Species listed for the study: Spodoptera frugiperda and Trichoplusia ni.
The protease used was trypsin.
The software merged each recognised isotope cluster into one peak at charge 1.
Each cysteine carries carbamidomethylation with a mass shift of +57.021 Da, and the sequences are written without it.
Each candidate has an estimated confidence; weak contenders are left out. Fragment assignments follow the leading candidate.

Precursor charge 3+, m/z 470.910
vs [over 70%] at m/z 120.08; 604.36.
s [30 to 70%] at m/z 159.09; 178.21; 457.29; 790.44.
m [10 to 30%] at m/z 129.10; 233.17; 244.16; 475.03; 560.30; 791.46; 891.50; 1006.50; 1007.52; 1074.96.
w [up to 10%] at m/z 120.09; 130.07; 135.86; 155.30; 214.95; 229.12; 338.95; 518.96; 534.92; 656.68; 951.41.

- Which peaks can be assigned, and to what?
  244.16 y2 +PK, 457.29 y4 +GR, 604.36 y5 +F, 790.44 y6 +W, 891.50 y7 +T, 1006.50 y8 +D, 560.30 y9 2+ +L, 129.10 y1-H2O, 229.12 int. LD, 120.08 imm F, 159.09 imm W

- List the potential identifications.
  {"SGFLDTWFGRPK": "very strong"}

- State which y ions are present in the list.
  y2, y4, y5, y6, y7, y8 and y9.

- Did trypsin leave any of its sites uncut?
  It has none.

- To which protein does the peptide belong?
  Protein diaphanous isoform X1 (LOC118280235, A0A9R0E2F9, Spodoptera frugiperda), residues 20 to 31; the same sequence is also encoded elsewhere (other genes: 1).

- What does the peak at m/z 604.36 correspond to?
  Identity of m/z 604.36: y5 - the last 5 residues (FGRPK), charge 1+.